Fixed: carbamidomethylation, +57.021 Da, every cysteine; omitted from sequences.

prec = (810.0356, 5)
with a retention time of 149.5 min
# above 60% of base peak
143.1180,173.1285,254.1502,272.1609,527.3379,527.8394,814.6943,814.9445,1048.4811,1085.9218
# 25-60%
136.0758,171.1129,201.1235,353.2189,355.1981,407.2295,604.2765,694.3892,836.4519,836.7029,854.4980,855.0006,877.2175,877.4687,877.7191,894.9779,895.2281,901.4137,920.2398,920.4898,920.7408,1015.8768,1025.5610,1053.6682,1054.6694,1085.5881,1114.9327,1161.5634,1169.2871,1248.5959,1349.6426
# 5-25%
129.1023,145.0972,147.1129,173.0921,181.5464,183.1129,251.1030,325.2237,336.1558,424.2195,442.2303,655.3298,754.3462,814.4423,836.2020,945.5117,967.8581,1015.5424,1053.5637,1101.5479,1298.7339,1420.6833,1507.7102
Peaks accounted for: y1 (147.11); y3^2 (145.10); y9 (1053.67); y9^2 (527.34); y15^2 (854.50); b2 (171.11); b3 (272.16); y1-H2O (129.10); y2-NH3 (201.12); b3-H2O (254.15); b4-H2O (353.22); a2 (143.12); TAY internal (336.16); KPE internal (355.20); PSLLED internal (655.33); imm(Y) (136.08); y9^2+i (527.84); y15^2+i (855.00); y9+i (1054.67)
Best candidate: GITVTAYSPLGSPDRPWAKPEDPSLLEDPK(prop)IKEIAAK
Match probability: 20%
Also possible: GITVTAYSPLGSPDRPWAKPEDPSLLEDPKIK(prop)EIAAK (15%)
Same sequence; the site is what is uncertain.
Measured neutral mass: 4045.142 Da

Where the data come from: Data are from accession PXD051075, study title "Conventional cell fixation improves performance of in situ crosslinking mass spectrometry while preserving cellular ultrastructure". Organisms in this study: Escherichia coli and Homo sapiens. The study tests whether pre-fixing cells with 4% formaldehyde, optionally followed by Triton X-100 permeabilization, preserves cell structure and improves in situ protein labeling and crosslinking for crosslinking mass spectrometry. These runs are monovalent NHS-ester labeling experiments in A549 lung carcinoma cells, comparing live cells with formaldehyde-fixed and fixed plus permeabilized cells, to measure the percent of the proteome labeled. Recorded for this sample: strain: A549; material: cells; treatment: no fixation; dose: 1 mM labeling reagent; time: 30 min labeling; medium: Ham's F-12K with 10% FBS. Cleavage enzyme: trypsin. Instrument: Orbitrap Eclipse (fragmentation by HCD).